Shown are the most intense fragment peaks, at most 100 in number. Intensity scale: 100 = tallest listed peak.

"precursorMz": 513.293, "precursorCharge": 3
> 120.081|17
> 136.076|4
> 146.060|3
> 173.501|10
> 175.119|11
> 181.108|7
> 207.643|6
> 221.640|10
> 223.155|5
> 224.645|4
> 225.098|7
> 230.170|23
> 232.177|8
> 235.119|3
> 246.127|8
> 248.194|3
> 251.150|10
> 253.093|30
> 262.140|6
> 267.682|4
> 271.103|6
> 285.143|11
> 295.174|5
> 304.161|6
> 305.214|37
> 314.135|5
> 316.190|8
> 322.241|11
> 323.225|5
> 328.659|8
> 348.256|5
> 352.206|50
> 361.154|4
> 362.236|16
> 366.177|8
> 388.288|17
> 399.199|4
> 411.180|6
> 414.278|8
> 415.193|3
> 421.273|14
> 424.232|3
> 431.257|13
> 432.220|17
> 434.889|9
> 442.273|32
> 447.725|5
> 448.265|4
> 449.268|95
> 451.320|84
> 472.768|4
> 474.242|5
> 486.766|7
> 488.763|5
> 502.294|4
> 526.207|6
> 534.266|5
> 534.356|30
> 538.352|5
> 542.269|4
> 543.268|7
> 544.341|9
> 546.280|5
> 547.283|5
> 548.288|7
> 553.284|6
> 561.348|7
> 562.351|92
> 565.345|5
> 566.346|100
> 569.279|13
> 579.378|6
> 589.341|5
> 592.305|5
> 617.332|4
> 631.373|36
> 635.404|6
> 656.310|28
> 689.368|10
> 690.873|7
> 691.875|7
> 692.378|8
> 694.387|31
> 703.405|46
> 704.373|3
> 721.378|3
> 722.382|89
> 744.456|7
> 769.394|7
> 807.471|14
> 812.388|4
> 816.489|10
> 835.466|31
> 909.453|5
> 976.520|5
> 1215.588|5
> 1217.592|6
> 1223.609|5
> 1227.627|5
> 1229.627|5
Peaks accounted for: 451.320 = y1+ +K[+304.2071] | 566.346 = y2+ +D | 703.405 = y3+ +H | 352.206 = y3++ | 816.489 = y4+ +L | 976.520 = y5+ +C[+57.0215] | 488.763 = y5++ | 362.236 = b1+ +[+304.2071]-G | 449.268 = b2+ +S | 562.351 = b3+ +I | 722.382 = b4+ +C[+57.0215] | 835.466 = b5+ +L | 486.766 = b6++ +H | 431.257 = b2-H2O+ | 544.341 = b3-H2O+ | 704.373 = b4-H2O+ | 421.273 = a2+ | 534.356 = a3+ | 694.387 = a4+ | 807.471 = a5+ | 223.155 = int LH-CO | 225.098 = int HD-CO | 251.150 = int LH | 253.093 = int HD | 361.154 = int SIC[+57.0215] | 366.177 = int LHD | 411.180 = int C[+57.0215]LH | 526.207 = int C[+57.0215]LHD | 305.214 = tag ion
Leading candidate: [+304.2071]-GSIC[+57.0215]LHDK[+304.2071] (99%)
Modifications: a TMTpro tag on the N-terminus, carbamidomethylation on C4 and a TMTpro tag on K8
Formula: C54[13C]14H114N14[15N]4O19S
Explained intensity: 61%
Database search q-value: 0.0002
Protein's organism: Rattus norvegicus
Order taken from the database: none

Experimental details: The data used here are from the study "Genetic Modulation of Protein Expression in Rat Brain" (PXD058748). Biological source: Rattus norvegicus. Whole brain lysed in urea, Lys-C and trypsin digestion, 11-plex or 16-plex TMT labelling, offline basic reversed-phase fractionation, acidic LC-MS/MS on Orbitrap Fusion. Conditions of this sample: material: whole brain. Proteolysis was carried out with trypsin. The instrument in this experiment was Orbitrap Fusion; ions were fragmented by HCD.